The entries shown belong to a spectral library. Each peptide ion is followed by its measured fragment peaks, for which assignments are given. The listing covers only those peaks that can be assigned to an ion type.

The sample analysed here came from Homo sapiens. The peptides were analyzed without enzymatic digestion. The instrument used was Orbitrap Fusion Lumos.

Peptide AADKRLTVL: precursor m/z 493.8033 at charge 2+
{115.087, 3.2} = a2
{132.102, 1.6} = y1
{143.082, 3.7} = b2
{231.171, 2.3} = y2
{258.109, 1.2} = b3
{542.306, 1.1} = b5
{601.406, 2.3} = y5
{655.391, 2.0} = b6
{728.443, 1.7} = a7
{729.501, 10.1} = y6
{738.429, 1.6} = b7-H2O
{756.440, 9.8} = b7
{827.512, 16.1} = a8
{837.497, 5.7} = b8-H2O
{844.528, 17.0} = y7
{855.509, 15.1} = b8
{915.565, 8.0} = y8
{986.602, 100.0} = p
Estimated confidence: 99%

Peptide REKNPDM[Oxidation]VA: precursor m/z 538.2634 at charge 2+
{189.124, 1.9} = y2
{336.160, 2.0} = y3
{360.124, 1.1} = int(PDM[Oxidation])
{414.248, 1.4} = b3
{435.202, 1.3} = b7-H2O^2+
{528.291, 6.5} = b4
{548.240, 2.8} = y5
{722.361, 1.9} = b6-H2O
{740.372, 12.0} = b6
{823.409, 23.3} = b7-CH4SO
{870.385, 1.6} = b7-NH3
{887.407, 20.8} = b7
{922.477, 14.7} = b8-CH4SO
{958.481, 22.9} = a8
{968.465, 2.8} = b8-H2O
{986.476, 20.5} = b8
{1075.524, 100.0} = p
Estimated confidence: 99%